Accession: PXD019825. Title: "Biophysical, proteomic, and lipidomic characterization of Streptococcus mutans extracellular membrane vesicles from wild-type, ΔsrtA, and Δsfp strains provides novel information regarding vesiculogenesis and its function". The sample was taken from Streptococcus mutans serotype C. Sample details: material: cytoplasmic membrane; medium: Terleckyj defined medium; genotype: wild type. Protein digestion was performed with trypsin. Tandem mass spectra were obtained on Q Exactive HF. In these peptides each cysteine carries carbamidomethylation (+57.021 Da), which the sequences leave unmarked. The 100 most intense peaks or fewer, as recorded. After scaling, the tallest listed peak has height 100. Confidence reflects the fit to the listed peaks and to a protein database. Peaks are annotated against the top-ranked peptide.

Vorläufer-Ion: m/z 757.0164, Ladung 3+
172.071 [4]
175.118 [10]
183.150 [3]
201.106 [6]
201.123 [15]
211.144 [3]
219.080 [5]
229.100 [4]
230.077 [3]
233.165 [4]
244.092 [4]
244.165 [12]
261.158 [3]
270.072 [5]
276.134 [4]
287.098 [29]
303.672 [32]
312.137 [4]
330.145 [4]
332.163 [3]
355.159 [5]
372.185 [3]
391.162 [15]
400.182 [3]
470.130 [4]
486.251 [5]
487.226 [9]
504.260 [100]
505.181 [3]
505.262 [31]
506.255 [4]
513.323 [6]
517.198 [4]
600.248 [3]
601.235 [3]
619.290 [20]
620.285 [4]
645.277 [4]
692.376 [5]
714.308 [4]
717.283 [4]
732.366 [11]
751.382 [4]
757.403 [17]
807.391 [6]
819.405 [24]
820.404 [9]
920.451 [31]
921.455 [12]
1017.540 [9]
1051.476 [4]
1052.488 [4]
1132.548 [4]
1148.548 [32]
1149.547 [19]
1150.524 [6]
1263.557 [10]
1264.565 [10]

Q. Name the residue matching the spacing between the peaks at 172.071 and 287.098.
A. Measured gap 115.027 versus residue mass 115.027: a match to aspartate (D).

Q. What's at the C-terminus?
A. The residue is arginine (R).

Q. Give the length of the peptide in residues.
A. Number of residues: 20.

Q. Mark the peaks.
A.
172.071: b2
175.118: y1
201.106: PM-CO internal
201.123: IS internal
219.080: SM internal
229.100: PM internal
230.077: ND internal
233.165: IF-CO internal
244.092: QD internal
261.158: IF internal
270.072: b3-NH3
276.134: FQ internal
287.098: b3
312.137: PMT-H2O internal
330.145: PMT internal
332.163: ISM internal
372.185: a4
391.162: FQD internal
400.182: b4
486.251: y4-H2O
487.226: y4-NH3
504.260: y4
505.262: y4 M+1
600.248: b6-H2O
601.235: b6-NH3
619.290: y5
714.308: b7-NH3
732.366: y6
819.405: y7
820.404: y7 M+1
920.451: y8
921.455: y8 M+1
1051.476: y9
1052.488: y9 M+1
1148.548: y10
1149.547: y10 M+1
1263.557: y11
1264.565: y11 M+1

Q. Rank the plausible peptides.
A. GNDISMIFQDPMTSLDPTMR - high, 99%

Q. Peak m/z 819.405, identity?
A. For m/z 819.405, the assignment is y7: the last 7 residues (SLDPTMR), charge 1+.